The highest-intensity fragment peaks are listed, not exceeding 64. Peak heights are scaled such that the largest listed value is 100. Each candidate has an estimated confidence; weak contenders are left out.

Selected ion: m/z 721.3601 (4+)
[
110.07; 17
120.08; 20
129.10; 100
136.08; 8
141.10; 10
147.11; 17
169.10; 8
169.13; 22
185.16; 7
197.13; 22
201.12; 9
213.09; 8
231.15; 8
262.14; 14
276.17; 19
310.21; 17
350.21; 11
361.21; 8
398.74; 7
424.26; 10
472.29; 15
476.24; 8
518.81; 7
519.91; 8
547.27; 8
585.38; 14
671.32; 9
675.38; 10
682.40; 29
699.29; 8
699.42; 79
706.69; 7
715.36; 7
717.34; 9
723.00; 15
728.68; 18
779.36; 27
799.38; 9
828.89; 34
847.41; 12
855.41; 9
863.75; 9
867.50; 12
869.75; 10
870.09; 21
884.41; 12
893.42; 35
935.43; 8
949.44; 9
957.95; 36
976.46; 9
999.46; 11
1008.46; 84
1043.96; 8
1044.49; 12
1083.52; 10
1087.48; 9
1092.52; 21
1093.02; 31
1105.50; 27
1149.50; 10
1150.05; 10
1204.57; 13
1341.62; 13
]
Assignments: {"147.11": "y1 +K", "262.14": "y2 +D", "361.21": "y3 +V", "476.24": "y4 +D", "547.27": "y5 +A", "675.38": "y6 +K", "847.41": "y8 +GD", "976.46": "y9 +E", "1105.50": "y10 +E", "1204.57": "y11 +V", "1341.62": "y12 +H", "671.32": "y12++", "779.36": "y14++ +IC", "519.91": "y14+++", "828.89": "y15++ +V", "893.42": "y16++ +E", "957.95": "y17++ +E", "1008.46": "y18++ +T", "1043.96": "y19++ +A", "1092.52": "y20++ +P", "728.68": "y20+++", "869.75": "y24+++", "276.17": "b2 +KF", "472.29": "b4 +PV", "585.38": "b5 +L", "699.42": "b6 +N", "350.21": "b6++", "398.74": "b7++ +P", "867.50": "b8 +A", "129.10": "y1-H2O", "1087.48": "y10-H2O", "884.41": "y16-H2O++", "949.44": "y17-NH3++", "999.46": "y18-H2O++", "1083.52": "y20-H2O++", "682.40": "b6-NH3", "141.10": "internal PA-CO", "169.10": "internal PA", "169.13": "internal PV-CO", "197.13": "internal PV", "310.21": "internal PVL", "110.07": "H immonium", "120.08": "F immonium", "1093.02": "y20++ 13C"}
Call: KFPVLNPATEEVICHVEEGDKADVDK 99%
PTMs: none; Theoretical neutral mass: 2881.4168 Da; Precursor mass error: -1.9 ppm; Measured neutral mass: 2881.411 Da; Order not fixed by the main ion series: K1-F2, P3-V4, I13-C14, G19-D20

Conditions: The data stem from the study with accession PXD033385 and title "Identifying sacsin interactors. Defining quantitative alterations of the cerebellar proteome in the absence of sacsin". The study covers Homo sapiens and Mus musculus. Sample details: strain: C57BL/6; material: cerebellum; genotype: wild type; extract: whole tissue lysate (8 M urea); method: Orbitrap Exploris 480. The proteins were cleaved with trypsin. Fragmentation type: HCD.